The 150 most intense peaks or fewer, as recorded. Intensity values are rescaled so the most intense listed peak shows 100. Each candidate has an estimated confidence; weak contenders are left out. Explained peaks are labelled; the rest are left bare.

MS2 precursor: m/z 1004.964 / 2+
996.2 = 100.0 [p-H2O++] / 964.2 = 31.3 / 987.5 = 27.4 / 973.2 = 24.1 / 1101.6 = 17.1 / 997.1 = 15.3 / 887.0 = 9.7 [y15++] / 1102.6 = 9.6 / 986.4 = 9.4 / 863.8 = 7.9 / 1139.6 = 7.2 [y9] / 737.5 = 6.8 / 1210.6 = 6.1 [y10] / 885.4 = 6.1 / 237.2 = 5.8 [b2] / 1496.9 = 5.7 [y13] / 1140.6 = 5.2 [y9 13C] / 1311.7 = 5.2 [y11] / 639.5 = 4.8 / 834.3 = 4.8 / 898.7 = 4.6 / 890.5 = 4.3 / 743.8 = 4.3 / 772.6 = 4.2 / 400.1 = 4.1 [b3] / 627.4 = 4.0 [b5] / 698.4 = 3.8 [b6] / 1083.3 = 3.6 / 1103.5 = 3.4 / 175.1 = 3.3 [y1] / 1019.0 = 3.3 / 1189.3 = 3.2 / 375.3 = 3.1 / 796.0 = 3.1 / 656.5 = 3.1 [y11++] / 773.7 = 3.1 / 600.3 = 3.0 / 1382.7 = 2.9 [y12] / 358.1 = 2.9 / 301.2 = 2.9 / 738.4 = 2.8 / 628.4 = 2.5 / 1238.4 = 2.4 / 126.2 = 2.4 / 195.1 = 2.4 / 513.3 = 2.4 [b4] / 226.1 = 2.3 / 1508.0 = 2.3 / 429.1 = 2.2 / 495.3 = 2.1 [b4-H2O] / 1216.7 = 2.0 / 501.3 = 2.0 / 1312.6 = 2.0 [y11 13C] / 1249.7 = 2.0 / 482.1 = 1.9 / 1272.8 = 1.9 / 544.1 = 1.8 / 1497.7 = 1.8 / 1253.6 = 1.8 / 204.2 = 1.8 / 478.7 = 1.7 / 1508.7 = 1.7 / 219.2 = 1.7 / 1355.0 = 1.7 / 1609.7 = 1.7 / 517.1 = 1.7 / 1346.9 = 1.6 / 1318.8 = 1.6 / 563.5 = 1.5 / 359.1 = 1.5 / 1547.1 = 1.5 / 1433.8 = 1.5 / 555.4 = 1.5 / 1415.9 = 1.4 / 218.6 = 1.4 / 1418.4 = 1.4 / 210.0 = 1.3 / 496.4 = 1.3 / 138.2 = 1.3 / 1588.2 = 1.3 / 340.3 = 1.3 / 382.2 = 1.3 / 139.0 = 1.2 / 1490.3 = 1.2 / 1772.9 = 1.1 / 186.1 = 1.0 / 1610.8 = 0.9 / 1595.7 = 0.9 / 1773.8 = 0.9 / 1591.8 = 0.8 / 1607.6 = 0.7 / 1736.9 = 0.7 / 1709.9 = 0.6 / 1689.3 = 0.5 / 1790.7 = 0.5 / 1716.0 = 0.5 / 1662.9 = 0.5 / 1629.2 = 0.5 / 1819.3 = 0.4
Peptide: (ac)-GHYLNATAGTC(cam)EEM(ox)IKR
Probability: 40%
Other possibilities: (ac)-GHYLNATAGTC(cam)EEM(ox)LKR (40%)
The sequence fits with Ile and with Leu.
Precursor neutral mass: 2007.913 Da

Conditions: Species: Arabidopsis thaliana. Recorded for this sample: material: seedlings; time: 10 days old. Digest: trypsin. The experiment used Orbitrap Fusion as its mass spectrometer. Fragment m/z values are accurate only to about 0.5.